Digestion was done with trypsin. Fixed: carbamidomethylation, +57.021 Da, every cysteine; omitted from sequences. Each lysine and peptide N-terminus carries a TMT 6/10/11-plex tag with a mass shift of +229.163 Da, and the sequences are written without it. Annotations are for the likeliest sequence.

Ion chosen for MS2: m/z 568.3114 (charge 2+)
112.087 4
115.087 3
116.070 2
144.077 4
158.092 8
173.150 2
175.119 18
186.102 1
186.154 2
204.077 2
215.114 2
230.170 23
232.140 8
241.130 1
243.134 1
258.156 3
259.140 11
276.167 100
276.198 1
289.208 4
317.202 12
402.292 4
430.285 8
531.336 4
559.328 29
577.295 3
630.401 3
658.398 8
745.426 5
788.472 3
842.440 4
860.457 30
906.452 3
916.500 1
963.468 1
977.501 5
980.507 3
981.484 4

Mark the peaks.
  112.087 immonium R-NH3
  158.092 y1-NH3
  175.119 y1
  230.170 cleaved tag
  243.134 int. LE
  258.156 y2-H2O
  259.140 y2-NH3
  276.167 y2
  289.208 a1
  317.202 b1
  402.292 a2
  430.285 b2
  531.336 a3
  559.328 b3
  577.295 y5
  630.401 a4
  658.398 b4
  745.426 b5
  842.440 b6-H2O
  860.457 b6

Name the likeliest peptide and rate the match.
SLEVSDTR
Confidence: 0.99